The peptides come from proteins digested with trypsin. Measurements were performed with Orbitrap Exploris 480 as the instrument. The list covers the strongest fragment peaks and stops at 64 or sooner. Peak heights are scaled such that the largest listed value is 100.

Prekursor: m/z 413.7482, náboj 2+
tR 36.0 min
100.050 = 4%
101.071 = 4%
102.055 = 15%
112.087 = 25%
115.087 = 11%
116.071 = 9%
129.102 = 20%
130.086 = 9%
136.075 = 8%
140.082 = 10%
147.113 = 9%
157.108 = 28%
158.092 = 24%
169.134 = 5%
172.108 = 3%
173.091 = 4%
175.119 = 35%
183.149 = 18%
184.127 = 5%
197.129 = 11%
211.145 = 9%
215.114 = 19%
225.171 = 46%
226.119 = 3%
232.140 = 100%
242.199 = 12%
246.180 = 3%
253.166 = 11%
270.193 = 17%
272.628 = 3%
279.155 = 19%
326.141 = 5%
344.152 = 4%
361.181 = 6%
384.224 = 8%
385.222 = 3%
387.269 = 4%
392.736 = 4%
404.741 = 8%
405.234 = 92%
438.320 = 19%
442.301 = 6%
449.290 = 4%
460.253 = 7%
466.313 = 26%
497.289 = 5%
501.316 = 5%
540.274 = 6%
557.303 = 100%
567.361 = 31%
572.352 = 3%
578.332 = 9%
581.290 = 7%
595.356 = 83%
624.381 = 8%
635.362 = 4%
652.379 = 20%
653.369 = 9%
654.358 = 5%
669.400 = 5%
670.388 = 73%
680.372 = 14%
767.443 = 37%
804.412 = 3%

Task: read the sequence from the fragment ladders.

The precursor at m/z 413.7482 with charge 2+ has a neutral mass of 825.482 Da.

y series, C-terminal residue first, counted from water plus a proton (19.018):
y1 175.119: +156.101 = R
y2 232.140: +57.021 = G
y3 361.181: +129.041 = E
y4 460.253: +99.072 = V
y5 557.303: +97.050 = P
y6 670.388: +113.085 = L/I
Subtracting the last y ion from MH+: 156.10 = R

Reading the b ions from the N-terminus, with a proton (1.007) as the start:
b2 270.193: +269.186 = perhaps L/I + R (order unknown)
b4 466.313: +196.120 = perhaps P + V (order unknown)
b5 595.356: +129.043 = E
b6 652.379: +57.023 = G
Mass difference, last b ion to MH+ minus H2O: 156.10 = R

The matched peptide reads RLPVEGR and has a calculated mass of 825.482 Da. The ladders do not distinguish L from I.

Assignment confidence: very strong
Explained peaks: 102.055 imm E | 112.087 imm R-NH3 | 157.108 y1-H2O | 158.092 y1-NH3 | 169.134 internal-PV-CO | 175.119 y1 | 183.149 internal-LP-CO | 197.129 internal-PV | 211.145 internal-LP | 215.114 y2-NH3 | 232.140 y2 | 242.199 a2 | 253.166 b2-NH3 | 270.193 b2 | 279.155 y5^2+ | 344.152 y3-NH3 | 361.181 y3 | 404.741 precursor-H2O^2+ | 405.234 precursor-NH3^2+ | 438.320 a4 | 449.290 b4-NH3 | 460.253 y4 | 466.313 b4 | 540.274 y5-NH3 | 557.303 y5 | 567.361 a5 | 578.332 b5-NH3 | 595.356 b5 | 624.381 a6 | 652.379 b6 | 670.388 y6